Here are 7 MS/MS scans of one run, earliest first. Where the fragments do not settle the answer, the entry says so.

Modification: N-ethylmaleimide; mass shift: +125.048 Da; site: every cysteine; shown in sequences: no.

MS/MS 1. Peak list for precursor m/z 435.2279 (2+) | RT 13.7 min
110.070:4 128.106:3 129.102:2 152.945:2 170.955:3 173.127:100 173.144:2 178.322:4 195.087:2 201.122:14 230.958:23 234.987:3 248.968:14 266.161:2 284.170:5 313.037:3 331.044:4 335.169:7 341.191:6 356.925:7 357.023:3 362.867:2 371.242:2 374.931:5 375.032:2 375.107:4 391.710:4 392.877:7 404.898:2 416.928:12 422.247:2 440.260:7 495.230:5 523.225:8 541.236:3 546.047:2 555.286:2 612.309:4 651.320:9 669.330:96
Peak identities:
  110.070 immonium H
  129.102 y1-H2O
  173.127 a2
  195.087 int GH
  201.122 b2
  266.161 y2-H2O
  284.170 y2
  335.169 y7^2
  341.191 y3
  391.710 y8^2
  422.247 y4-H2O
  440.260 y4
  555.286 y5
  612.309 y6
  651.320 y7-H2O
  669.330 y7
Possible identities:
1) SIGGDVGHK, 98%
Chemical formula: C36H60N12O13

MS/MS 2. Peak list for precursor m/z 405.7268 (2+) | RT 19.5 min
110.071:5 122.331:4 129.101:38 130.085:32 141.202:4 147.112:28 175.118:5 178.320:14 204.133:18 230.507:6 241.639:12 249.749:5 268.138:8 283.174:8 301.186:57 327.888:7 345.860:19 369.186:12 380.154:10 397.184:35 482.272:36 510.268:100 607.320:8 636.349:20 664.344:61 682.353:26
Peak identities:
  129.101 y1-H2O
  130.085 y1-NH3
  147.112 y1
  204.133 y2
  268.138 b2
  283.174 y3-H2O
  301.186 y3
  369.186 a3
  380.154 b3-NH3
  397.184 b3
  482.272 a4
  510.268 b4
  607.320 b5
  636.349 a6
  664.344 b6
Possible identities:
1) (-17.03)-QREIPGK, 85%
Chemical formula: C35H59N11O11

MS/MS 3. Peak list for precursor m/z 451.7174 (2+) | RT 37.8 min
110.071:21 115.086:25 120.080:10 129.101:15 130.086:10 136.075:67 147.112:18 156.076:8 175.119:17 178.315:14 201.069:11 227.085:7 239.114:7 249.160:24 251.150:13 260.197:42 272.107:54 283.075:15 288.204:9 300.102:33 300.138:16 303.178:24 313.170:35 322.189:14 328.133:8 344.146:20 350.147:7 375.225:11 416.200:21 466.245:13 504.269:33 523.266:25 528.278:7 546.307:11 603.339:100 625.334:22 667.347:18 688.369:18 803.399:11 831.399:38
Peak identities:
  129.101 y1-H2O
  130.086 y1-NH3
  147.112 y1
  260.197 y2
  272.107 a2
  300.102 b2
  300.138 int CV-CO
  328.133 int CV
  344.146 int VED
  375.225 y3
  416.200 y6^2
  504.269 y4
  603.339 y5
  831.399 y6
Possible identities:
1) ACVEDLK, 95%
Chemical formula: C38H63N9O14S

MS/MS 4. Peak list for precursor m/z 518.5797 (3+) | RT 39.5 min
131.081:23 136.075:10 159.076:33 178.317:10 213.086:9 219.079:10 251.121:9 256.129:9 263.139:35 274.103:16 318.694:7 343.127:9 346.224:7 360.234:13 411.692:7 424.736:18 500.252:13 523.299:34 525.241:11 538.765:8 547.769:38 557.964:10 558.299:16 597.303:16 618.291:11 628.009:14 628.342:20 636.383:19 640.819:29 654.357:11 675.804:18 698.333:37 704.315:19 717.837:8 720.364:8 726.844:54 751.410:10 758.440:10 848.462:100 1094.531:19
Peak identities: none made
Possible identities: unassigned

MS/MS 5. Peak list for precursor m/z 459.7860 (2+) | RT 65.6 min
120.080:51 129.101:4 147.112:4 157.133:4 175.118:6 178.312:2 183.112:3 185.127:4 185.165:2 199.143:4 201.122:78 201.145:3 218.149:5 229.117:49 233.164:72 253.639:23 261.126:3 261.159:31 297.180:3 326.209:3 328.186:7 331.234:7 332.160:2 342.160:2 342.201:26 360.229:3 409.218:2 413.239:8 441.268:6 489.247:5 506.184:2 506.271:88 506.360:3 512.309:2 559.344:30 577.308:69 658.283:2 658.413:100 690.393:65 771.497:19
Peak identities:
  120.080 immonium F
  129.101 y1-H2O
  147.112 y1
  157.133 int LA-CO
  185.127 int LA
  199.143 int VV
  201.122 y2-NH3
  218.149 y2
  229.117 int VE
  233.164 a2
  261.159 b2
  328.186 int VVE
  331.234 y3
  342.201 int VEL
  360.229 b3
  413.239 int VELA
  441.268 int LVVE
  559.344 y5
  658.413 y6
  771.497 y7
Possible identities:
1) FLVVELAK, 90%
Chemical formula: C45H75N9O11

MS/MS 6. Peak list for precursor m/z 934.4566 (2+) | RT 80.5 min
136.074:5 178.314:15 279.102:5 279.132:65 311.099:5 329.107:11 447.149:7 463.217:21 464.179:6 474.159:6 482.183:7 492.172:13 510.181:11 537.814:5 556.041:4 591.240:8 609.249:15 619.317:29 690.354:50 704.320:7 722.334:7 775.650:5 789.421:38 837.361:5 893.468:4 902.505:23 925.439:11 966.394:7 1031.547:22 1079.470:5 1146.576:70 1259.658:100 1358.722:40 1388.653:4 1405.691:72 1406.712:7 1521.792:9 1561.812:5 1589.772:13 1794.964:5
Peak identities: none made
Possible identities: none found

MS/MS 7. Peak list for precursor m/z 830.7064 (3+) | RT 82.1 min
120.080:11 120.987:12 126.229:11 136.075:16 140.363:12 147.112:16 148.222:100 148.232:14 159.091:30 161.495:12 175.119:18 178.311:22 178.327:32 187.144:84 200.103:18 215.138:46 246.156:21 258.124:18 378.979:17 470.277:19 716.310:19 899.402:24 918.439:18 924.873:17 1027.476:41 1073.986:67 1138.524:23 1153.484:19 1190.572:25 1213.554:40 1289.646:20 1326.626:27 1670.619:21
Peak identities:
  120.080 immonium F
  159.091 immonium W
  175.119 y1
  187.144 a2
  215.138 b2
  899.402 y7
  1027.476 y8
  1073.986 y18^2
  1213.554 y9
  1326.626 y10
Possible identities:
1) TIEPAMDGSDFLWQMTEEPHR, 90%
Chemical formula: C108H160N28O36S2

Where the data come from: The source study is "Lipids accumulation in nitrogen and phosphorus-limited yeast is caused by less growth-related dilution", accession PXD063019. Species listed for the study: Yarrowia lipolytica and Rhodotorula toruloides. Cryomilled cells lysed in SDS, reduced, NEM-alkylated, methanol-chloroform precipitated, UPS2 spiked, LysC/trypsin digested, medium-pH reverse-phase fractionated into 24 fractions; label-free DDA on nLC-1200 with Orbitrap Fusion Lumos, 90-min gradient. Sample details: strain: IFO0880; material: cells; method: label-free data-dependent acquisition, Orbitrap Fusion Lumos. For digestion, trypsin was used. The experiment used HCD for fragmentation.